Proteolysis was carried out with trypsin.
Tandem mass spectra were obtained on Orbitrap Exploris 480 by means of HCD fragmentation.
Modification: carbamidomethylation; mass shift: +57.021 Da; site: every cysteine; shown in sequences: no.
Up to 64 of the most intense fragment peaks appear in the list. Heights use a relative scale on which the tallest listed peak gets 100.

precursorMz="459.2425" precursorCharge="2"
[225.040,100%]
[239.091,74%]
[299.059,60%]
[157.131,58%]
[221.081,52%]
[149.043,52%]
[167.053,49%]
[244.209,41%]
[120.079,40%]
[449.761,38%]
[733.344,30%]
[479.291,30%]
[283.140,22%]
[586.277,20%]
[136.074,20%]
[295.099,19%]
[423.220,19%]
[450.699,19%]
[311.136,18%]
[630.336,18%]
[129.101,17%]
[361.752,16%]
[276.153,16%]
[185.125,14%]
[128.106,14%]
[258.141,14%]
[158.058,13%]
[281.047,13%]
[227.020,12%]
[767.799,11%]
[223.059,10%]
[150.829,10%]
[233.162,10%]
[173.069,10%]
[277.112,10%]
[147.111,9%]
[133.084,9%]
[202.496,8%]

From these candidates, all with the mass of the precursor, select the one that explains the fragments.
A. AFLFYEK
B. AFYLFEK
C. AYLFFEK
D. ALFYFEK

Candidate D.

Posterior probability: 99%
Peak labels:
* 120.079 = imm F
* 129.101 = y1-H2O
* 136.074 = imm Y
* 147.111 = y1
* 157.131 = a2
* 185.125 = b2
* 258.141 = y2-H2O
* 276.153 = y2
* 423.220 = y3
* 586.277 = y4
* 733.344 = y5